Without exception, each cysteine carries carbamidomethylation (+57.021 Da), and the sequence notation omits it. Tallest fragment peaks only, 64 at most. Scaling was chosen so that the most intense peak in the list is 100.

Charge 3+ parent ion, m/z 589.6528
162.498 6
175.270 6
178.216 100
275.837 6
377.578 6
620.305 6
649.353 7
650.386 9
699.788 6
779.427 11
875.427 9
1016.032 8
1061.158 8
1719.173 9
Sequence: NNLQK(+114.04)YIEIYVQK (prob. 0.90)
PTMs: a diglycine remnant of ubiquitin on K5 | Chemical formula: C80H127N21O24 | Theoretical neutral mass: 1765.9363 Da | Error: +0.2 ppm | Explained intensity: 18% | Source protein: Clathrin heavy chain 1 (CLTC, Q00610) | Position in protein: 794-806 | Organism: Homo sapiens | Measured neutral mass: 1765.937 Da
Fragment ions: [(649.35, "y9^2"), (650.39, "y5"), (779.43, "y6"), (875.43, "b6")]

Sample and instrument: Derived from Homo sapiens. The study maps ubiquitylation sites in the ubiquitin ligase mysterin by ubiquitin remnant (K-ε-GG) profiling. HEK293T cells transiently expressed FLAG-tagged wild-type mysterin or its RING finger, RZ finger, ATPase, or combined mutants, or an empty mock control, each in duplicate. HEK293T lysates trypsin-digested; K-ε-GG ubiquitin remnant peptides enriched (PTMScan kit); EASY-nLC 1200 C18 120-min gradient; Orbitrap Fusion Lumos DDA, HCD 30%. Proteins were digested with trypsin. Note that the data were acquired on Orbitrap Fusion Lumos with HCD fragmentation.